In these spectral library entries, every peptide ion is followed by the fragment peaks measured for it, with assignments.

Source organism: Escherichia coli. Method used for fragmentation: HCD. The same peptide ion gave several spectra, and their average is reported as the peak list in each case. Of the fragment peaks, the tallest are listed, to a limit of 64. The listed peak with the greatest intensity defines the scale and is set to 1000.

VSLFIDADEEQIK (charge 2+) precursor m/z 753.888
101.071: 54 "immonium Q"
110.072: 160
120.081: 728 "immonium F"
129.102: 103 "y1-H2O+"
130.050: 72
130.086: 76 "y1-NH3+"
136.076: 66
147.076: 121
147.113: 143 "y1+"
159.113: 119 "a2+"
169.097: 113 "b2-H2O+"
173.128: 96 "int. SL-CO"
175.119: 85
177.102: 208
187.108: 265 "b2+"
201.123: 139 "int. SL"
205.097: 55
233.165: 521
237.159: 49
240.098: 73 "int. EQ-H2O"
258.108: 46 "int. EQ"
260.197: 69 "y2+"
282.181: 960 "b3-H2O+"
300.191: 279 "b3+"
303.170: 50
315.203: 108
330.180: 48 "int. SLF-H2O"
348.191: 265 "int. SLF"
370.245: 63 "y3-H2O+"
371.229: 79 "y3-NH3+"
374.119: 45 "int. DEE"
376.186: 77 "int. FID"
388.255: 115 "y3+"
402.238: 44
413.216: 51
414.218: 57
419.266: 216 "a4+"
428.289: 49
429.248: 51 "b4-H2O+"
431.140: 53 "int. DADE"
447.263: 151 "b4+"
461.276: 64 "int. SLFI"
478.247: 45
502.177: 46 "int. DEEQ"
505.254: 132
517.299: 140 "y4+"
527.303: 47
560.183: 89
607.290: 73
646.340: 212 "y5+"
671.377: 45
688.242: 108
761.367: 188 "y6+"
832.404: 378 "y7+"
872.380: 48
940.413: 52
947.431: 1000 "y8+"
1013.953: 167
1060.515: 754 "y9+"
1070.491: 73
1114.504: 59
1207.584: 423 "y10+"
1320.668: 65 "y11+"
1407.703: 47 "y12+"
Posterior probability: 0.99